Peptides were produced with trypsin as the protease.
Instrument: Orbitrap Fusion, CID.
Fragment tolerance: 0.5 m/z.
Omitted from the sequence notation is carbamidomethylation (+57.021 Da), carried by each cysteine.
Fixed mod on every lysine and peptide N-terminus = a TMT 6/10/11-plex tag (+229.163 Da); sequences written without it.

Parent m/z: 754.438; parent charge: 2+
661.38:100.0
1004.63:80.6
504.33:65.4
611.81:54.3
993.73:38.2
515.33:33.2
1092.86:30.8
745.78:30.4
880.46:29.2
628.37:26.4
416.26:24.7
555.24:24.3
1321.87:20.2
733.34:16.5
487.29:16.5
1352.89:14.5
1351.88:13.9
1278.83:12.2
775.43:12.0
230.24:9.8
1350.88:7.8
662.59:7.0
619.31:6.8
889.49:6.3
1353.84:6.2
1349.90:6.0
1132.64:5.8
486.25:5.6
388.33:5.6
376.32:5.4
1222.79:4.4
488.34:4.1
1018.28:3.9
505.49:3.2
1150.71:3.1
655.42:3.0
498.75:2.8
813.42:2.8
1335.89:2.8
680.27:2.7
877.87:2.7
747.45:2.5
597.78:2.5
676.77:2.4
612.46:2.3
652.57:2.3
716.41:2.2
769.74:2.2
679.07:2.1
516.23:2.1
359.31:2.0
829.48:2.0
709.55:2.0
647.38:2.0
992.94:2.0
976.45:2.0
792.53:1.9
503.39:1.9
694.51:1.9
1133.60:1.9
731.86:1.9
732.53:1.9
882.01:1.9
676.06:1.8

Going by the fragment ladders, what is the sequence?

The precursor ion at m/z 754.438 carries charge 2+, so its neutral mass is 1506.861 Da.

y series, read from the C-terminus, starting from water plus a proton (19.018):
y1 376.32: +357.30 = K(+229.16)
y2 504.33: +128.01 = Q
y3 619.31: +114.98 = D
y4 733.34: +114.03 = N
y5 880.46: +147.12 = F
y6 993.73: +113.27 = L/I
y7 1092.86: +99.13 = V
Last y ion to MH+: 415.01 = W with the terminal +229.16

b ladder, read from the N-terminal end, beginning with a proton (1.007):
b1 416.26: +415.25 = W with the terminal +229.16
b2 515.33: +99.07 = V
b3 628.37: +113.04 = L/I
b4 775.43: +147.06 = F
b5 889.49: +114.06 = N
b6 1004.63: +115.14 = D
b7 1132.64: +128.01 = Q
How far from the last b ion to MH+ minus water? 357.22 = K(+229.16)

The matched peptide reads WVLFNDQK and has a calculated mass of 1506.860 Da. Telling L from I takes more than these masses.

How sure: confident
Peaks accounted for: y1 = 376.32; y2 = 504.33; y3 = 619.31; y4 = 733.34; y5 = 880.46; y6 = 993.73; y7 = 1092.86; b1 = 416.26; b2 = 515.33; b3 = 628.37; b4 = 775.43; b5 = 889.49; b6 = 1004.63; b7 = 1132.64; y1-NH3 = 359.31; y2-H2O = 486.25; y4-NH3 = 716.41; a1 = 388.33; a4 = 747.45; a2 or y2-NH3 = 487.29; precursor-H2O^2 = 745.78; y2 iso1 = 505.49; b2 iso1 = 516.23; b7 iso1 = 1133.60